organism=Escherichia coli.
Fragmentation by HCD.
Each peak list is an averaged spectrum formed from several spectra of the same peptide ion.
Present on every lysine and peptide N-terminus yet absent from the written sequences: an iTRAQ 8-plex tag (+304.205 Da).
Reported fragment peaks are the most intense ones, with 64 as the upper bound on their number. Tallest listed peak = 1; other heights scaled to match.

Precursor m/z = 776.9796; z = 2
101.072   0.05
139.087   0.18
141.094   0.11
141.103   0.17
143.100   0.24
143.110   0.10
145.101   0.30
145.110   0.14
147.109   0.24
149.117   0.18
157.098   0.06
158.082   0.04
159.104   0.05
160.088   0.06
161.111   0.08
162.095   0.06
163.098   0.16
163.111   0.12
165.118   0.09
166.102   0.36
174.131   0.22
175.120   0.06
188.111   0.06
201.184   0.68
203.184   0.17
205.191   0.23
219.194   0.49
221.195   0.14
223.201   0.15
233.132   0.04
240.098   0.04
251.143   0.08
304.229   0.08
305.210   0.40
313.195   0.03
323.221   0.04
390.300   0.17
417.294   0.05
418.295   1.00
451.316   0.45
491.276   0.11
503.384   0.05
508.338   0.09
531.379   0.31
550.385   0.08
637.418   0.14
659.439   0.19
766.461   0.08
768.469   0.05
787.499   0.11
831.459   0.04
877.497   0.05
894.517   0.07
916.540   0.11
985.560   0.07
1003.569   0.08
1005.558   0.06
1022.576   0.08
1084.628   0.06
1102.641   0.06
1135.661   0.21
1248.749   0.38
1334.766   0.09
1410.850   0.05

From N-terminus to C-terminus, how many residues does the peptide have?
Residue count: 8.

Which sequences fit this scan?
ILQQESVK
Conf.: 99%

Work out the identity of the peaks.
101.07 imm(Q); 305.21 whole tag; 390.30 a1; 418.30 b1; 451.32 y1; 503.38 a2; 531.38 b2; 550.39 y2; 637.42 y3; 659.44 b3; 766.46 y4; 768.47 precursor-NH3++; 787.50 b4; 877.50 y5-NH3; 894.52 y5; 916.54 b5; 985.56 b6-H2O; 1003.57 b6; 1005.56 y6-NH3; 1022.58 y6; 1084.63 b7-H2O; 1102.64 b7; 1135.66 y7

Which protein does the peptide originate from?
Uncharacterized protein YdcH (ydcH, P0ACW6), residues 65 to 72.

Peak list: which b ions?
b1, b2, b3, b4, b5, b6 and b7.